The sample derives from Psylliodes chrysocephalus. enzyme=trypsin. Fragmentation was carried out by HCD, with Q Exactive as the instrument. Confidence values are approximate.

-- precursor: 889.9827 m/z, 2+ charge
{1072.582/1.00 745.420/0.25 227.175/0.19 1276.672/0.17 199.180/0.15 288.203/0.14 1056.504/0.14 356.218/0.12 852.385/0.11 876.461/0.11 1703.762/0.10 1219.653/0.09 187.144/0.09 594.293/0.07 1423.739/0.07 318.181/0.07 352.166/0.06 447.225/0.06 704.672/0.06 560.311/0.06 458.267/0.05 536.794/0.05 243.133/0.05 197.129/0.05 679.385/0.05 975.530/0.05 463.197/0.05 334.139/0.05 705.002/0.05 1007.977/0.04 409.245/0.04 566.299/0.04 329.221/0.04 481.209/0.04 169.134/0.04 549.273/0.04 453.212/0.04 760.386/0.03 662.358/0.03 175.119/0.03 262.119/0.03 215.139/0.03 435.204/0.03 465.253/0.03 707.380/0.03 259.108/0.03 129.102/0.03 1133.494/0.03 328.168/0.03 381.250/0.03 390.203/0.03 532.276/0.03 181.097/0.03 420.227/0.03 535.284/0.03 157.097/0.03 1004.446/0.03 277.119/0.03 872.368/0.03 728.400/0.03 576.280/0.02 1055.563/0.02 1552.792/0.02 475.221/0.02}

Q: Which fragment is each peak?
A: 175.119 (y1 +R) | 535.284 (y5) | 745.420 (y7 +PI) | 876.461 (y8 +M) | 975.530 (y9 +V) | 1072.582 (y10 +P) | 536.794 (y10²⁺) | 1219.653 (y11 +F) | 1276.672 (y12 +G) | 1423.739 (y13 +F) | 1552.792 (y14 +E) | 227.175 (b2 +LL) | 356.218 (b3 +E) | 560.311 (b5 +FG) | 707.380 (b6 +F) | 728.400 (y7-NH3) | 1055.563 (y10-NH3) | 199.180 (a2) | 679.385 (a6) | 169.134 (int. PV-CO) | 187.144 (int. IT-CO) | 197.129 (int. PV) | 215.139 (int. IT) | 243.133 (int. LE) | 259.108 (int. EF-H2O) | 277.119 (int. EF) | 328.168 (int. PVM) | 334.139 (int. EFG) | 352.166 (int. FGF) | 390.203 (int. LEF) | 447.225 (int. LEFG) | 481.209 (int. EFGF)

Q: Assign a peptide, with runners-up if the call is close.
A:
- LLEFGFPVMPITGTTR (99%)

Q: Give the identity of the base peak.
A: At m/z 1072.582 the ion is y10, which denotes the last 10 residues (PVMPITGTTR), charge 1+.